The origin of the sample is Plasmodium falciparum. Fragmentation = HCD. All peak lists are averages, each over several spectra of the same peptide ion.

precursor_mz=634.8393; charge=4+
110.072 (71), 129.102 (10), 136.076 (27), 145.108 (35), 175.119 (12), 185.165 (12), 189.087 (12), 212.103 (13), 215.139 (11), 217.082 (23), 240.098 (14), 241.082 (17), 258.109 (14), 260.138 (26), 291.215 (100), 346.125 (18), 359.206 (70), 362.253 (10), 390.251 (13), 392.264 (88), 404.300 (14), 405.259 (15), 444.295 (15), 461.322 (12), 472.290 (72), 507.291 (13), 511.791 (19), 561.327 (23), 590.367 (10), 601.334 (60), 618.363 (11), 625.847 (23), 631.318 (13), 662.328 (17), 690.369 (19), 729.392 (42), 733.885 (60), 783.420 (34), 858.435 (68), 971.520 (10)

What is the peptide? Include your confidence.
(itraq4)-DVIEQEIVSEEVNEK(itraq4)DTK(itraq4)
P(correct): 99%

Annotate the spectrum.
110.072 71 unassigned
129.102 10 unassigned
136.076 27 unassigned
145.108 35 cleaved tag
175.119 12 unassigned
185.165 12 unassigned
189.087 12 internal-SE-CO
212.103 13 unassigned
215.139 11 unassigned
217.082 23 internal-SE
240.098 14 internal-EQ-H2O
241.082 17 unassigned
258.109 14 internal-EQ
260.138 26 b1
291.215 100 y1
346.125 18 internal-SEE
359.206 70 b2
362.253 10 unassigned
390.251 13 y4^2
392.264 88 y2
404.300 14 unassigned
405.259 15 unassigned
444.295 15 a3
461.322 12 unassigned
472.290 72 b3
507.291 13 y3
511.791 19 y6^2
561.327 23 y7^2
590.367 10 unassigned
601.334 60 b4
618.363 11 unassigned
625.847 23 y8^2
631.318 13 internal-NEK(itraq4)D
662.328 17 unassigned
690.369 19 y9^2
729.392 42 b5
733.885 60 y10^2
783.420 34 y11^2
858.435 68 b6
971.520 10 b7

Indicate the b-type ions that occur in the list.
b1, b2, b3, b4, b5, b6 and b7.

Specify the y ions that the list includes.
y1, y2, y3, y4, y6, y7, y8, y9, y10 and y11.